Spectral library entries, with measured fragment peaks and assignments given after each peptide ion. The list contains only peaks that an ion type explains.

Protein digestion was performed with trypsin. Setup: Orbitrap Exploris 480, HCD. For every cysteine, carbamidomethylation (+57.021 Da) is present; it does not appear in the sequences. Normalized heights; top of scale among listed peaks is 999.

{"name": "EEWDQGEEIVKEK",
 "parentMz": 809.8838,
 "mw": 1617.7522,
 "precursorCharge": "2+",
 "moz": [129.1022, 130.0862, 147.1134, 159.0917, 231.0978, 258.1447, 259.0925, 276.1552, 404.2477, 503.3195, 680.8420, 931.5143, 1042.5435, 1174.5905, 1360.6730],
 "rel_int": [558, 228, 344, 999, 252, 227, 239, 203, 345, 206, 227, 453, 208, 324, 167],
 "label": ["y1-H2O+", "y1-NH3+", "y1+", "imm. W", "a2+", "y2-H2O+", "b2+", "y2+", "y3+", "y4+", "y11++", "y8+", "y9-NH3+", "y10+", "y11+"]}
Confidence: high, 99%

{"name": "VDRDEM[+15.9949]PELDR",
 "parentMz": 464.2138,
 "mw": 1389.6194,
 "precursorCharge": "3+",
 "moz": [175.1192, 199.1081, 227.1023, 308.1393, 315.1669, 403.2300, 442.8809, 486.2277, 514.2617, 532.2708, 587.2767, 614.2802, 615.2729, 629.3249, 646.2845, 698.3114, 762.3083],
 "rel_int": [489, 86, 112, 87, 278, 435, 999, 115, 88, 258, 140, 177, 635, 914, 111, 115, 296],
 "label": ["y1+", "int. PE-CO", "int. PE", "b5++", "y5++", "y3+", "precursor-CH4SO+++", "b4+", "y4-H2O+", "y4+", "a5+", "y10-CH4SO++", "b5+", "y5+", "y10++", "b6-CH4SO+", "b6+"]}
Confidence: high, 99%

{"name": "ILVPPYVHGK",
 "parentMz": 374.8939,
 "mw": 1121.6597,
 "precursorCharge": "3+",
 "moz": [129.1020, 130.0869, 136.0759, 147.1133, 169.1343, 195.0870, 197.1289, 199.1803, 204.1343, 227.1752, 237.1352, 323.1812, 341.1931, 350.6931, 358.1763, 399.2186, 440.2630, 497.2512, 594.3030, 603.3269, 651.3287, 700.3769, 797.4311],
 "rel_int": [91, 46, 75, 92, 209, 56, 106, 754, 180, 439, 43, 46, 325, 356, 43, 999, 99, 121, 82, 106, 38, 872, 251],
 "label": ["y1-H2O+", "y1-NH3+", "imm. Y", "y1+", "int. VP-CO", "int. HG", "int. VP", "a2+", "y2+", "b2+", "int. VH", "y3-H2O+", "y3+", "y6++", "int. PPY", "y7++", "y4+", "int. PYVH", "int. PPYVH", "y5+", "int. PPYVHG", "y6+", "y7+"]}
Confidence: high, 99%